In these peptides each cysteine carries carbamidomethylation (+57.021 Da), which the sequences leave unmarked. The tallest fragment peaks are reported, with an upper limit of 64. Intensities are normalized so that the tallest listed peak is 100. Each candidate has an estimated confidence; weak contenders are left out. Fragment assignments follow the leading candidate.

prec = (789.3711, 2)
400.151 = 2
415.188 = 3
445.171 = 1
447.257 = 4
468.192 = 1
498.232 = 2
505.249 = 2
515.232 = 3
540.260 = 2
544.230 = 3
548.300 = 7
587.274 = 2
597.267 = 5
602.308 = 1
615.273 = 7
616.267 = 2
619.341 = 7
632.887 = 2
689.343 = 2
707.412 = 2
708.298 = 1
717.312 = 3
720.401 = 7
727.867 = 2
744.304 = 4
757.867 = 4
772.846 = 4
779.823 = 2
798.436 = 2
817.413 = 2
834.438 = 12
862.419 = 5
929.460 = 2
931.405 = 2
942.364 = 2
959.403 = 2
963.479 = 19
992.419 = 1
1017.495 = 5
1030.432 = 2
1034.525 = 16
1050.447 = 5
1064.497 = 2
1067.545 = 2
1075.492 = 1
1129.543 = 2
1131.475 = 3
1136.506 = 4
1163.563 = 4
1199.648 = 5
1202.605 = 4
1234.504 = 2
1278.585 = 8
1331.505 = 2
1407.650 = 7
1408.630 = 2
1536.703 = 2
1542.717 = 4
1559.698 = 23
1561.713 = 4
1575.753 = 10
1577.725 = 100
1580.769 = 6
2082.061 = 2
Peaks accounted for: b4 (415.188) | y5 (447.257) | b5 (544.230) | y6 (548.300) | a6 (587.274) | b6-H2O (597.267) | y7-NH3 (602.308) | b6 (615.273) | y7 (619.341) | y8 (720.401) | b7 (744.304) | y9-NH3 (817.413) | y9 (834.438) | a9 (931.405) | b9-NH3 (942.364) | b9 (959.403) | y10 (963.479) | y11-NH3 (1017.495) | b10 (1030.432) | y11 (1034.525) | b11 (1131.475) | y12 (1163.563) | y13 (1278.585) | y14 (1407.650)
Proposed peptide: GLEDEAENTATSAAAK (99%)
Mods: none | Calculated monoisotopic mass: 1576.7217 Da | Precursor mass error: +3.8 ppm | Share of listed intensity explained: 37% | Backbone bonds with an ion: 10 of 15 | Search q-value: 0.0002 | Specificity: one end was not made by the enzyme

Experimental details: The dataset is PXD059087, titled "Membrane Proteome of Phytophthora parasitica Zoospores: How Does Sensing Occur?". Material from Phytophthora nicotianae was analysed. The protease here was trypsin. MS used: timsTOF Pro.